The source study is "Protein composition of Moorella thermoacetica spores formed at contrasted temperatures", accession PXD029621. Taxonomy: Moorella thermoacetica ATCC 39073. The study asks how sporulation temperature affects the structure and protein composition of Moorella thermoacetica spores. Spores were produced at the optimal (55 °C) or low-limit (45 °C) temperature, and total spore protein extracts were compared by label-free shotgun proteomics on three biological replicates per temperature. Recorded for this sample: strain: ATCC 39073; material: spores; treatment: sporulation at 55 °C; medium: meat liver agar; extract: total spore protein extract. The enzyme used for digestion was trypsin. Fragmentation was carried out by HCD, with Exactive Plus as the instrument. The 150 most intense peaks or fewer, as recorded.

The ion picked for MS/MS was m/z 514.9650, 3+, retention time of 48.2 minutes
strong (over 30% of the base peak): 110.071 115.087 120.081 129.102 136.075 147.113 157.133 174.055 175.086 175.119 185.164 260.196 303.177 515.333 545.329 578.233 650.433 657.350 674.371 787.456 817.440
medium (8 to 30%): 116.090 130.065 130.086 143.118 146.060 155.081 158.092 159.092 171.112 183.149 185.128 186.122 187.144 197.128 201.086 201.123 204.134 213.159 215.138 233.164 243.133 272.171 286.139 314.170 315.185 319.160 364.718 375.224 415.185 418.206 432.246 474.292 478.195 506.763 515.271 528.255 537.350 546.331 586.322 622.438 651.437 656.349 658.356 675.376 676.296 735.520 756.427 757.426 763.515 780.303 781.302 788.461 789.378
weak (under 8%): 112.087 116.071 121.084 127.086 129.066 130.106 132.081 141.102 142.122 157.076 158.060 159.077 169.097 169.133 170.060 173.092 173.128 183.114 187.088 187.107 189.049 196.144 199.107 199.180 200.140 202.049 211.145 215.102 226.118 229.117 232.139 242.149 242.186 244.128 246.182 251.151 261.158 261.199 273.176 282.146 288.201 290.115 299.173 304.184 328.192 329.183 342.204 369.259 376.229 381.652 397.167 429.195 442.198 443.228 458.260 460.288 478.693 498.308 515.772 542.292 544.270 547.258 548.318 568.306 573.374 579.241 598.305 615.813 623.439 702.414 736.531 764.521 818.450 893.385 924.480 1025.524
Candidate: LTDKQAVLEAVDIK (confidence 99%)
Modifications: none; Molecular formula: C68H119N17O23; Monoisotopic mass: 1541.8665 Da; Intensity explained: 28%; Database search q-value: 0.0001; Residues the ladder does not order: L1-T2, D3-K4
Assignments:
y1-H2O 129.102
y1-NH3 130.086
y1-H2O isotope 130.106
y1 147.113
a2 187.144
b2-H2O 197.128
b2 215.138
y2-H2O 242.186
y2 260.196
y2 isotope 261.199
int(AVD) 286.139
int(QAV) 299.173
int(LEA) 314.170
b6^2 329.183
int(VLE) 342.204
y3 375.224
y3 isotope 376.229
int(EAVD) 415.185
b4 458.260
y4 474.292
y5 545.329
y5 isotope 546.331
b5-H2O 568.306
b5 586.322
b6 657.350
b6 isotope 658.356
y6 674.371
y6 isotope 675.376
b7 756.427
b7 isotope 757.426
y7 787.456
y7 isotope 788.461